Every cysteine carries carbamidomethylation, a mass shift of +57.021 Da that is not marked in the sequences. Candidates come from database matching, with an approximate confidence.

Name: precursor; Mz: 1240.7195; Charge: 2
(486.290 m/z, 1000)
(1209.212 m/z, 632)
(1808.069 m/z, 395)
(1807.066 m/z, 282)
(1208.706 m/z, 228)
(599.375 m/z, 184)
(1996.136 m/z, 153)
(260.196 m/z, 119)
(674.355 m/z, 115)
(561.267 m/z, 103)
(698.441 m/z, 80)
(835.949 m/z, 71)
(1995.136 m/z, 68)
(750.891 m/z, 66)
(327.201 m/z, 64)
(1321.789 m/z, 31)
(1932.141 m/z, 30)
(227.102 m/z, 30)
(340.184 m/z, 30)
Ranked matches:
1) AAALSM[+15.9949]IPTKTGAAQAVALVIPELK - 90%
Formula: C111H194N28O33S
Calculated monoisotopic mass: 2479.4084 Da
Precursor error: +6.5 ppm
Intensity explained: 95%
Bonds covered: 7 of 24
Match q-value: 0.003
Measured neutral mass: 2479.424 Da
Order not fixed by the main ion series: A1-L4, S5-M6, P8-L19, P22-E23, L24-K25
Labelled peaks:
internal-PE 227.10
y2+ 260.20
b4+ 327.20
internal-IPE 340.18
y4+ 486.29
b6+ 561.27
y5+ 599.38
b7+ 674.36
y6+ 698.44
p-CH4SO++ 1208.71
p-CH4SO++ isotope 1209.21
y18+ 1807.07
y18+ isotope 1808.07
b21+ 1995.14
b21+ isotope 1996.14

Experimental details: Proteolysis: trypsin. The instrument was Q Exactive.